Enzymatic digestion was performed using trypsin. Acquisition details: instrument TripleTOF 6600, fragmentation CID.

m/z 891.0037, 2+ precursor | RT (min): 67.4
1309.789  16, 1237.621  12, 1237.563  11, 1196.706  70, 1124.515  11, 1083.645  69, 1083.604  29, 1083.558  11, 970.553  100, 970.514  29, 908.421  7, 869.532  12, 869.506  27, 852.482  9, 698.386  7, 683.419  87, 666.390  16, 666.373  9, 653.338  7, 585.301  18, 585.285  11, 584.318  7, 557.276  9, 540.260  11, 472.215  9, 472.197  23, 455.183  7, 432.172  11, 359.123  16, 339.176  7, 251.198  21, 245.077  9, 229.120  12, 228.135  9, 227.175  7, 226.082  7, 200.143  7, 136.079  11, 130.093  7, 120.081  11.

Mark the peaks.
227.175 is int. LL, 228.135 is int. NL, 229.120 is b2, 245.077 is int. DE, 455.183 is b4-NH3, 472.197 is b4, 585.285 is b5, 666.390 is y6-NH3, 683.419 is y6, 852.482 is y7-NH3, 869.506 is y7, 970.553 is y8, 1083.645 is y9, 1196.706 is y10, 1309.789 is y11

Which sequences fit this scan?
LDENLLITWPGIQLR - secure, 99%

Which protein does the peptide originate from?
Monocopper oxidase-like protein SKS1 (A0A803NVS3), residues 80 to 94; the same sequence is also encoded elsewhere (other genes: 2).

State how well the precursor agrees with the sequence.
Calculated m/z 891.0014 implies an error of +2.5 ppm.